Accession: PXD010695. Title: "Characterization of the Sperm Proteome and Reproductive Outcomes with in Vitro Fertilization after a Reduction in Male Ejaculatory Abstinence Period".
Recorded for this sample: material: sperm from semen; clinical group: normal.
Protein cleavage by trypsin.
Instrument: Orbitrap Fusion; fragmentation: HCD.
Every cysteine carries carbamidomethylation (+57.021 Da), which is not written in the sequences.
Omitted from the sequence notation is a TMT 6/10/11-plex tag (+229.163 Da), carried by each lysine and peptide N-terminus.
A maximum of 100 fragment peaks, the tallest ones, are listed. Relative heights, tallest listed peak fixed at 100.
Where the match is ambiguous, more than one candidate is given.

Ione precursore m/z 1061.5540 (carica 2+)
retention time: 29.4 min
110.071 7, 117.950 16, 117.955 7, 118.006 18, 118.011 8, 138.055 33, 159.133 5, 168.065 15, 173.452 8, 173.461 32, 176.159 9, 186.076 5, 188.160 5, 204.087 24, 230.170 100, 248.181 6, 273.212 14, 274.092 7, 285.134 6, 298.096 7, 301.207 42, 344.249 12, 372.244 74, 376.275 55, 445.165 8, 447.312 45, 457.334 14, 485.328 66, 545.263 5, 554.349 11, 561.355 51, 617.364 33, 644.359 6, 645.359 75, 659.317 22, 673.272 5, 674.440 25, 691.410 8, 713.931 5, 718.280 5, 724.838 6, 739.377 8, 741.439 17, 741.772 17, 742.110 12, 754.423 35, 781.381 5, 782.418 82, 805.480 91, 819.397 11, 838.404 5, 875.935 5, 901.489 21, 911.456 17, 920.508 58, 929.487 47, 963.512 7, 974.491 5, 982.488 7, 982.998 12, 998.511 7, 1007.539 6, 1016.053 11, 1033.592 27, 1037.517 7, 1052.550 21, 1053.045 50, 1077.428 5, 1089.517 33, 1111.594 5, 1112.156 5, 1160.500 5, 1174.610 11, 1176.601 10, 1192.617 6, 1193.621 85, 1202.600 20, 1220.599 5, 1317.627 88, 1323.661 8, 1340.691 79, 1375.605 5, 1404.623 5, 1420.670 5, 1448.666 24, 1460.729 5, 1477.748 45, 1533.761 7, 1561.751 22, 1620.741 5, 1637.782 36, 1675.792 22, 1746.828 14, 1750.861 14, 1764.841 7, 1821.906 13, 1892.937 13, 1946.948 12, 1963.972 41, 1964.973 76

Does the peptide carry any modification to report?
The answer is no.

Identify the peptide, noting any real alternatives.
AALCHFCIDMLNAK (99%)

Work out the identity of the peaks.
110.071,immonium H
230.170,whole tag
273.212,a1
285.134,int HF
298.096,int CH
301.207,b1
344.249,a2
372.244,b2
376.275,y1
445.165,int CHF
447.312,y2
457.334,a3
485.328,b3
545.263,b7++
561.355,y3
617.364,a4
645.359,b4
659.317,b9++
674.440,y4
724.838,b10++
739.377,y10++
754.423,a5
781.381,b11++
782.418,b5
805.480,y5
819.397,y11++
838.404,b12++
875.935,y12++
901.489,a6
911.456,y13++
920.508,y6
929.487,b6
1033.592,y7
1052.550,precursor-H2O++
1053.045,precursor-NH3++
1089.517,b7
1174.610,a8
1176.601,y8-NH3
1193.621,y8
1202.600,b8
1317.627,b9
1323.661,y9-NH3
1340.691,y9
1420.670,a10
1448.666,b10
1460.729,y10-NH3
1477.748,y10
1533.761,a11
1561.751,b11
1620.741,y11-NH3
1637.782,y11
1675.792,b12
1746.828,b13
1750.861,y12
1821.906,y13

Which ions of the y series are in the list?
y1, y2, y3, y4, y5, y6, y7, y8, y9, y10, y11, y12 and y13.

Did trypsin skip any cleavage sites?
Zero missed sites.

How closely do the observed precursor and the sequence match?
The error is -0.2 ppm, given a calculated m/z of 1061.5542.

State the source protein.
Alpha-soluble NSF attachment protein (NAPA, P54920), residues 209 to 222.